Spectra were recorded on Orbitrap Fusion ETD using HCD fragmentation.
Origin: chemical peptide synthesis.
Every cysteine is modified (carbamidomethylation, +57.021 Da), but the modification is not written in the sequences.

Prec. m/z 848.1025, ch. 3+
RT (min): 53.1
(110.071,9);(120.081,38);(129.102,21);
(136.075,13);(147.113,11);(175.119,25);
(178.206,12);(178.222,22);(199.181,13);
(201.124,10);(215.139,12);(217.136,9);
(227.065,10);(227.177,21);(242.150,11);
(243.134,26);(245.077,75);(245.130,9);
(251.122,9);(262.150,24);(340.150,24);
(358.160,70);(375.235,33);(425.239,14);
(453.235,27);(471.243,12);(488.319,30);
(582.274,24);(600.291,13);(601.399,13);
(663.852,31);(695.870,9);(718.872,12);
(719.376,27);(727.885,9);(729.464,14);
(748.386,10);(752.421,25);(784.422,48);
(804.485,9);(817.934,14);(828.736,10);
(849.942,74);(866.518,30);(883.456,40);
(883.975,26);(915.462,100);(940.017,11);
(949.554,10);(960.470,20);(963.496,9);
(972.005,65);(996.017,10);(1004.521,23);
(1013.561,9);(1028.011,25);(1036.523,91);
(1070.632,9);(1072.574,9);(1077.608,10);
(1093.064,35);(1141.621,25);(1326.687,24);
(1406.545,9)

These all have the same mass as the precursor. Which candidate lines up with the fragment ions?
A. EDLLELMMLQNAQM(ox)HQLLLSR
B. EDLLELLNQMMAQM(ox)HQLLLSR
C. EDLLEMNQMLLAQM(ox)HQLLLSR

A, i.e. EDLLELMMLQNAQM(ox)HQLLLSR. Per candidate, the matched b and y ions number 22 for A, 18 for B and 17 for C.

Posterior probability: 99%
Matched peaks: 110.071: imm. H, 175.119: y1, 199.181: internal LL-CO, 201.124: internal LS, 215.139: internal LE-CO, 217.136: internal LM-CO, 227.065: b2-H2O, 227.177: internal LL, 242.150: internal LQ, 243.134: internal LE, 245.077: b2, 245.130: internal LM, 262.150: y2, 340.150: b3-H2O, 358.160: b3, 375.235: y3, 453.235: b4-H2O, 471.243: b4, 488.319: y4, 582.274: b5-H2O, 600.291: b5, 601.399: y5, 663.852: y11++, 718.872: y12-H2O++, 719.376: y12-NH3++, 727.885: y12++, 729.464: y6, 752.421: y13-CH4SO++, 784.422: y13++, 817.934: y14-CH4SO++, 849.942: y14++, 866.518: y7, 883.456: y15-CH4SO++, 915.462: y15++, 940.017: y16-CH4SO++, 949.554: y8-CH4SO, 963.496: y16-NH3++, 972.005: y16++, 1004.521: y17-CH4SO++, 1013.561: y8, 1036.523: y17++, 1077.608: y9-CH4SO, 1093.064: y18++, 1141.621: y9, 1326.687: y11